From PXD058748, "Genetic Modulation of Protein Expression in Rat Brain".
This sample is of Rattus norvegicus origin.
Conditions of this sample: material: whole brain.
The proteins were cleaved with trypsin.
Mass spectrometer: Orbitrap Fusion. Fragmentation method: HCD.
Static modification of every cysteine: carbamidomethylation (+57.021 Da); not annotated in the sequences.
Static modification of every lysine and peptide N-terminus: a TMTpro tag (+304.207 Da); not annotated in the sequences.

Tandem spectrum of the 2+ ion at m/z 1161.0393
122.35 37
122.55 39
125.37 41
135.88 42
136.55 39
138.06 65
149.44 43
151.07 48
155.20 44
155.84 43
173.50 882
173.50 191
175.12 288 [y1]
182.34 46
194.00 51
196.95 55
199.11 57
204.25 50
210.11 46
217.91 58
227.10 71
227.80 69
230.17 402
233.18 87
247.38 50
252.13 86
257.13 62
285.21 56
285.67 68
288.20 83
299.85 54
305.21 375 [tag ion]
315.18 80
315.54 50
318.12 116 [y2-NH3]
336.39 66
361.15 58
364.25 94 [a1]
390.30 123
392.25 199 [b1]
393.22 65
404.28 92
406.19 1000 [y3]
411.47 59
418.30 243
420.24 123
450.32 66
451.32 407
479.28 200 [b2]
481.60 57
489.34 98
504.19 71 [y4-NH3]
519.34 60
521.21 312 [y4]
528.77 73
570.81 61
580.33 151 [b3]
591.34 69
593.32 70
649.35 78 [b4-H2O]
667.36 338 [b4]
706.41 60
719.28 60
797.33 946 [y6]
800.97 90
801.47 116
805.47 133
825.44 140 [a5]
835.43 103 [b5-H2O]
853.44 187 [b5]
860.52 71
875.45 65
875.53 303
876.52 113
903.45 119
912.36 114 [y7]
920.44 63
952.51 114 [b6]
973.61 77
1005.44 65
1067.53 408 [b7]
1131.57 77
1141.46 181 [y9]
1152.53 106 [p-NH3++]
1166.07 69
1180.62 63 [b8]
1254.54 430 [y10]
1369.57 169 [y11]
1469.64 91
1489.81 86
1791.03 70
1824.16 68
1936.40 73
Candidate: SSTSWVDITQDFEDACR (confidence 0.99)
Modifications: only the fixed ones
Molecular formula: C92[13C]7H150N24[15N]2O36S
Calculated monoisotopic mass: 2320.0602 Da
Precursor error: +1.6 ppm
Matched intensity: 48%
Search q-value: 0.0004
Order taken from the database: T9-Q10, F12-E13, A15-C16